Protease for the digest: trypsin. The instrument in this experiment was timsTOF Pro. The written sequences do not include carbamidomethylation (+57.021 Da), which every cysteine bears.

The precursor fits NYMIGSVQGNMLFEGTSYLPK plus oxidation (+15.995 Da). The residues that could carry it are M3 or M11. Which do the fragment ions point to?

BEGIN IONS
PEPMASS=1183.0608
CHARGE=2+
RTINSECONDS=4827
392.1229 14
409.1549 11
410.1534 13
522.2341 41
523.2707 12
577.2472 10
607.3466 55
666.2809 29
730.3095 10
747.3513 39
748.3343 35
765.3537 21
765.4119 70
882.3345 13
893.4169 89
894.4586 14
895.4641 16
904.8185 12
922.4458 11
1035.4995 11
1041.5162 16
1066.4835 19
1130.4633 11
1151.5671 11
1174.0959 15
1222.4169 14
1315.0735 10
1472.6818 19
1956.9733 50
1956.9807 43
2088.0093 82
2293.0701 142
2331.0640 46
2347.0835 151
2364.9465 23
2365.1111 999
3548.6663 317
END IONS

The fragment evidence, b4 at 522.2341, b8 at 893.4169 and y18 at 1956.9733, agrees with M11 but not with M3. The site turns out to be M11: NYMIGSVQGNM[Oxidation]LFEGTSYLPK.

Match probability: 99%
Matched peaks: y5 at 607.3466, y7 at 765.4119, y8 at 894.4586, y9 at 1041.5162, y13 at 1472.6818, y17^2+ at 922.4458, y18 at 1956.9733, y19 at 2088.0093, b3 at 409.1549, b4 at 522.2341, b6 at 666.2809, b7 at 765.3537, b8 at 893.4169, y19-H2O^2+ at 1035.4995, b3-NH3 at 392.1229, b7-H2O at 747.3513, b7-NH3 at 748.3343, p at 2365.1111